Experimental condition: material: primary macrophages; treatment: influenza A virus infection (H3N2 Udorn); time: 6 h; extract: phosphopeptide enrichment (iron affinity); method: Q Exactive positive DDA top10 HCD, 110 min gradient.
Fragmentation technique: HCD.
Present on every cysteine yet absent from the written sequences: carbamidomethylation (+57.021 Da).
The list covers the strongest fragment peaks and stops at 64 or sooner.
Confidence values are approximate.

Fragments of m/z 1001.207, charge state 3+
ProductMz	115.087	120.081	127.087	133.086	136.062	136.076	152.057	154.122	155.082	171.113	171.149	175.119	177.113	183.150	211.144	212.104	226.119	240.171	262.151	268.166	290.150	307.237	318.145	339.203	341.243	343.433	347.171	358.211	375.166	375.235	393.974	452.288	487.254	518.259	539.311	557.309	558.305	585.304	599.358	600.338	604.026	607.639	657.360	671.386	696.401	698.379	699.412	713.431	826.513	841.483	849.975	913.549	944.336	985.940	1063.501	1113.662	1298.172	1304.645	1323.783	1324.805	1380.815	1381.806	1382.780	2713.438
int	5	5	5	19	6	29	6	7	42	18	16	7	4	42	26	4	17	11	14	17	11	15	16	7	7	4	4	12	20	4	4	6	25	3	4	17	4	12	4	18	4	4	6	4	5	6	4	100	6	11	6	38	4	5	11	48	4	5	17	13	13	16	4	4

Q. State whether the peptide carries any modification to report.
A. None.

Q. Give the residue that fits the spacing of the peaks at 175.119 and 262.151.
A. The observed gap, 87.032, agrees with the residue mass of serine (S), 87.032.

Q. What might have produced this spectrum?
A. {"VAAPLFELYDNAPGYGPIISSLPQLLSR": "98%"}

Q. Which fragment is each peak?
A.
| m/z | ion |
|---|---|
| 175.119 | y1 |
| 262.151 | y2 |
| 375.235 | y3 |
| 713.431 | y6 |
| 826.513 | y7 |
| 913.549 | y8 |
| 1113.662 | y10 |
| 1380.815 | y13 |
| 171.113 | b2 |
| 339.203 | b4 |
| 452.288 | b5 |
| 599.358 | b6 |
| 841.483 | b8 |
| 1304.645 | b12 |
| 358.211 | y3-NH3 |
| 696.401 | y6-NH3 |
| 127.087 | internal PG-CO |
| 155.082 | internal PG |
| 183.150 | internal PL-CO |
| 211.144 | internal PL |
| 226.119 | internal PQ |
| 268.166 | internal GPI |
| 318.145 | internal PGY |
| 375.166 | internal PGYG |
| 487.254 | internal PLFE |
| 585.304 | internal PGYGPI |
| 600.338 | internal PLFEL |
| 120.081 | F immonium |
| 136.076 | Y immonium |

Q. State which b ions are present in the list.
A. b2, b4, b5, b6, b8 and b12.

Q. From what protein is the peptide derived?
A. Cleavage and polyadenylation specificity factor subunit 5 (NUDT21, O43809), residues 194 to 221.

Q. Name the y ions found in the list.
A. y1, y2, y3, y6, y7, y8, y10 and y13.

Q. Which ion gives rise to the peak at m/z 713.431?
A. m/z 713.431: y6, the last 6 residues (PQLLSR), charge 1+.